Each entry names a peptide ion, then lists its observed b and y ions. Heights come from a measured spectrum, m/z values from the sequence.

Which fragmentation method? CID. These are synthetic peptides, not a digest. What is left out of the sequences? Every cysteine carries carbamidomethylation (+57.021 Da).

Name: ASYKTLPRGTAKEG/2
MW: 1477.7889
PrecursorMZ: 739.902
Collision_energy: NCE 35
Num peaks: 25
322.1397 10 b3
333.1768 40 y3
404.2140 20 y4
450.2347 90 b4
464.7642 10 y9++
515.2880 110 y10++
551.2824 170 b5
562.2831 40 y6
573.8170 10 b11++
579.3355 190 y11++
637.8644 470 b12++
660.8671 290 y12++
664.3665 240 b6
702.3857 500 b13++
704.3832 100 y13++
718.3842 70 y7
815.4370 999 y8
917.5203 60 b8
928.5211 430 y9
974.5418 20 b9
1029.5687 909 y10
1075.5895 30 b10
1146.6266 100 b11
1157.6637 70 y11
1274.7216 20 b12

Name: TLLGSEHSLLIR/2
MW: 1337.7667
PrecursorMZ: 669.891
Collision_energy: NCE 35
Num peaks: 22
215.1390 60 b2
288.2030 40 y2
328.2231 20 b3
369.7347 30 y6++
385.2445 10 b4
401.2871 80 y3
469.7507 20 b9++
477.7720 40 y8++
506.2827 260 y9++
514.3712 60 y4
562.8248 999 y10++
601.3192 200 b6
619.3668 70 y11++
738.3781 340 b7
825.4101 40 b8
867.5047 130 y7
938.4942 50 b9
954.5367 140 y8
1011.5582 410 y9
1051.5782 60 b10
1124.6422 220 y10
1164.6624 100 b11

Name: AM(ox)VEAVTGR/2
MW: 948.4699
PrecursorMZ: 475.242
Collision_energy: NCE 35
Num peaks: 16
175.1190 20 y1
219.0798 280 b2
232.1404 60 y2
318.1482 190 b3
333.1881 250 y3
366.2060 30 y7++
432.2565 230 y4
439.7237 120 y8++
447.1908 210 b4
503.2936 250 y5
518.2279 90 b5
617.2963 150 b6
632.3362 509 y6
718.3440 50 b7
731.4046 999 y7
775.3655 10 b8